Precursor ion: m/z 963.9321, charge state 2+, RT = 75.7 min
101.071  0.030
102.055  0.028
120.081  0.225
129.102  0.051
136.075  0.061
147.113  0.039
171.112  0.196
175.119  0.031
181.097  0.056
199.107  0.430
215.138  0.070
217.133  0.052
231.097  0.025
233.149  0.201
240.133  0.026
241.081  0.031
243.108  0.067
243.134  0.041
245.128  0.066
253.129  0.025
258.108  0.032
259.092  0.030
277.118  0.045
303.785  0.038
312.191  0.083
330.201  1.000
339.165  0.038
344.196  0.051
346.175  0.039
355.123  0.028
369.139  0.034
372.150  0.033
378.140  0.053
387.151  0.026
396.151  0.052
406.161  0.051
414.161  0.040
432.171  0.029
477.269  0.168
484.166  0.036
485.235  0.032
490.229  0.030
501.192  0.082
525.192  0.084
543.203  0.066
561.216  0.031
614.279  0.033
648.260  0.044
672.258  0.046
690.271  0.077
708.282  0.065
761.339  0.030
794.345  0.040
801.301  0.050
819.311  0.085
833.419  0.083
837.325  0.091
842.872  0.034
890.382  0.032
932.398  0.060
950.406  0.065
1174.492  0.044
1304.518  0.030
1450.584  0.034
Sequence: EGGSTEFEINQEEFPTL (prob. 99%)
Modifications: none
Theoretical neutral mass: 1925.8531 Da
Mass error: -1.8 ppm
Share of listed intensity explained: 79%
Source protein: Plasminogen activator inhibitor 1 RNA-binding protein-like isoform X1 (LOC116301688, A0A6P8IIE3)
Neutral mass: 1925.850 Da
Peak labels: immonium Q at 101.071, a1 at 102.055, immonium F at 120.081, internal-PT-CO at 171.112, internal-PT-H2O at 181.097, internal-PT at 199.107, y2-H2O at 215.138, internal-FP-CO at 217.133, internal-TE at 231.097, y2 at 233.149, internal-EE-H2O at 241.081, internal-NQ at 243.108, internal-EI at 243.134, internal-FP at 245.128, internal-QE at 258.108, internal-EE at 259.092, internal-EF at 277.118, y3-H2O at 312.191, y3 at 330.201, internal-FPT at 346.175, internal-QEE-H2O at 369.139, internal-NQE at 372.150, internal-QEE at 387.151, internal-EFE at 406.161, b5-H2O at 414.161, b5 at 432.171, y4 at 477.269, internal-EINQ at 485.235, internal-NQEE at 501.192, b6-H2O at 543.203, b6 at 561.216, b7-H2O at 690.271, b7 at 708.282, b8-H2O at 819.311, b8 at 837.325, b9-H2O at 932.398, b9 at 950.406, b11-H2O at 1174.492, b12-NH3 at 1304.518, b13 at 1450.584

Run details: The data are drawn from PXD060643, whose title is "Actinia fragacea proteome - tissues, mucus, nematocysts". The sample originates from Actinia fragacea. The sample: material: nematocysts; extract: SDT buffer protein extract, trypsin digest. Protein cleavage by trypsin. The mass spectrometer used for acquisition was Q Exactive HF.